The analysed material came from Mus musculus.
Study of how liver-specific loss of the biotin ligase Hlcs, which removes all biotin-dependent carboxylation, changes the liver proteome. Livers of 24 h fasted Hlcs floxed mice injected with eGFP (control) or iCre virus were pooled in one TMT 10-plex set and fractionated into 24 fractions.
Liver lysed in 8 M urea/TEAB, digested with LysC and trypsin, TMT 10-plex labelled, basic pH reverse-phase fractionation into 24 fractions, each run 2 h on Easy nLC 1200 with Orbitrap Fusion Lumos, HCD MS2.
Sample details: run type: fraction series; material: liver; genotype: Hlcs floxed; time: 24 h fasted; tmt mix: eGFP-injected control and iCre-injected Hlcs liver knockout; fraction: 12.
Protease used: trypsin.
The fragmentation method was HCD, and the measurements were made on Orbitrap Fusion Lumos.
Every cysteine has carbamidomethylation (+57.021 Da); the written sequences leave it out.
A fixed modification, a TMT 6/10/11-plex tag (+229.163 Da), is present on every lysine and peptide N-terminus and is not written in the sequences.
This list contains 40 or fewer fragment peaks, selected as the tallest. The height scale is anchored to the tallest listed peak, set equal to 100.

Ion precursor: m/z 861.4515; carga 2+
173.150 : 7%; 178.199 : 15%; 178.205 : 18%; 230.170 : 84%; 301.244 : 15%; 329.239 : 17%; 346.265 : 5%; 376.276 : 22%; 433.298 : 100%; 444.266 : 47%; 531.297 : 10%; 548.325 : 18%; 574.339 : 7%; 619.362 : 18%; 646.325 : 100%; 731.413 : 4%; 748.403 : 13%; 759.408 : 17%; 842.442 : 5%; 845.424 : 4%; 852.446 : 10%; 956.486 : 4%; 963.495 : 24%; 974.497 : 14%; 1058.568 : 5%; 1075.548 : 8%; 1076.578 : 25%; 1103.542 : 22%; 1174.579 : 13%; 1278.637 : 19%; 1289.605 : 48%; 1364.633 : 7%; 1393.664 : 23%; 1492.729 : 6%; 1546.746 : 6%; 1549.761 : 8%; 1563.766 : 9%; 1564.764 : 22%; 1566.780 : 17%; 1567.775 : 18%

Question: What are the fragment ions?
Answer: 376.276 y1 +K | 433.298 y2 +G | 548.325 y3 +D | 619.362 y4 +A | 748.403 y5 +E | 963.495 y7 +TN | 1076.578 y8 +I | 1278.637 y10 +SD | 1393.664 y11 +D | 329.239 b1 +V | 444.266 b2 +D | 531.297 b3 +S | 646.325 b4 +D | 759.408 b5 +I | 974.497 b7 +TN | 1103.542 b8 +E | 1174.579 b9 +A | 1289.605 b10 +D | 845.424 y6-NH3 | 1058.568 y8-H2O | 842.442 b6-H2O | 956.486 b7-H2O | 301.244 a1 | 731.413 a5 | 1075.548 a8 | 852.446 precursor-H2O^2 | 230.170 tag ion

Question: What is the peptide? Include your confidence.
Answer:
  VDSDITNEADGK 99%

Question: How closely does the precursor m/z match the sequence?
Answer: With a calculated m/z of 861.4515, the error comes to 0.0 ppm.

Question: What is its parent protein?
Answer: Interferon-inducible GTPase 1 (Iigp1, Q9QZ85), residues 185 to 196.

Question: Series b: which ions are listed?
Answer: b1, b2, b3, b4, b5, b7, b8, b9 and b10.